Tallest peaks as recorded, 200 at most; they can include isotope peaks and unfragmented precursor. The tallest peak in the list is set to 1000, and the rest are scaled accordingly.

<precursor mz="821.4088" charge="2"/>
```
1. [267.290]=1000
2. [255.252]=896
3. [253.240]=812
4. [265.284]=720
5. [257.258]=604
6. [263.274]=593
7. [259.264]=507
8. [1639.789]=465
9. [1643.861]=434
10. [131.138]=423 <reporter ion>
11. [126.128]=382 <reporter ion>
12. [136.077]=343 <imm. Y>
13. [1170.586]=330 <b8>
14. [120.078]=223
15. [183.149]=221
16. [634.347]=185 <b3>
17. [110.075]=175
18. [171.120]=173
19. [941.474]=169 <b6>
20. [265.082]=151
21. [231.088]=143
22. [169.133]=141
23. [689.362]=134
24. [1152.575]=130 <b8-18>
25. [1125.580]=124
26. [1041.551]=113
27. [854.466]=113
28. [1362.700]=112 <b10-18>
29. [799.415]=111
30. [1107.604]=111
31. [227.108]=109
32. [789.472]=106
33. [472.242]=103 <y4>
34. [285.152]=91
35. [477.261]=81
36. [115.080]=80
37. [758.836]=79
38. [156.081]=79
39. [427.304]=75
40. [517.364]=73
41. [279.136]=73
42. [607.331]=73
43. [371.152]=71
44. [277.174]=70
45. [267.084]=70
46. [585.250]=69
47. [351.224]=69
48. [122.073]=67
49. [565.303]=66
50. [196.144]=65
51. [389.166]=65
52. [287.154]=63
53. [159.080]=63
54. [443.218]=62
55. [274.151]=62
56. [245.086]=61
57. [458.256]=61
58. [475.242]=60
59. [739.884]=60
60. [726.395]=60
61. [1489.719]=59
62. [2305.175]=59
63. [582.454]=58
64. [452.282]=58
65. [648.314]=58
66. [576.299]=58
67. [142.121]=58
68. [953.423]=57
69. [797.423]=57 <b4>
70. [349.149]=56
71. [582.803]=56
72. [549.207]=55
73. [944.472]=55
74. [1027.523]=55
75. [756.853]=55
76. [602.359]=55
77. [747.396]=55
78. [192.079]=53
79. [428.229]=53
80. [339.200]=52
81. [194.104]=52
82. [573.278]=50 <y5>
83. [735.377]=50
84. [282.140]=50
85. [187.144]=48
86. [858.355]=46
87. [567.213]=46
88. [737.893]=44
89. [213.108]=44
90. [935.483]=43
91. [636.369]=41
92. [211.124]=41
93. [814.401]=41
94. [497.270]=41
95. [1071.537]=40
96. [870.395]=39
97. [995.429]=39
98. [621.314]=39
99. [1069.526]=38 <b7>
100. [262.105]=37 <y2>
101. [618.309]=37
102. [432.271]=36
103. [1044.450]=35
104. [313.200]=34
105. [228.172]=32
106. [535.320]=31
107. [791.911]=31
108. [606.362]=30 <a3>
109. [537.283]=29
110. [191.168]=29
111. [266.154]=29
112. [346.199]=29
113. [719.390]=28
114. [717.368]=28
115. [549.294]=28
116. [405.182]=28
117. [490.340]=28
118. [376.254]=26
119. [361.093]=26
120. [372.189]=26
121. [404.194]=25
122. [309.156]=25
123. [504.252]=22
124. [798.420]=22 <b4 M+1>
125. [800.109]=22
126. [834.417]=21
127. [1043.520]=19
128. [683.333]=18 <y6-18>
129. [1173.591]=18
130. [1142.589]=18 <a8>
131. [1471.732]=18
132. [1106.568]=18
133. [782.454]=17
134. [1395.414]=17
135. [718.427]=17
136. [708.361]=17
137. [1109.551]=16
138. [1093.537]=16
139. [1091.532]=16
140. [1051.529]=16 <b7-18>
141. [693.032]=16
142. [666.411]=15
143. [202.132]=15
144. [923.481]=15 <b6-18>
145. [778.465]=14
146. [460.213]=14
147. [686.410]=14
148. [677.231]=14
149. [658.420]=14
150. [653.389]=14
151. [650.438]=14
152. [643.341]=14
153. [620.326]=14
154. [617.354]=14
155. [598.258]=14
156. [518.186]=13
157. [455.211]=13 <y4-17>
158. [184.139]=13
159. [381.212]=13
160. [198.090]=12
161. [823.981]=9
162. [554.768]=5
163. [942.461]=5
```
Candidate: [+304.2071]-TPMYGSQTPLQD (prob. 50%)

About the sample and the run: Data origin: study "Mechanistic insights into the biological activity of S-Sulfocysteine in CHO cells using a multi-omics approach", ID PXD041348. Source organism: Cricetulus griseus. Proteins were subjected to digestion with trypsin. The measurements were made on timsTOF Pro.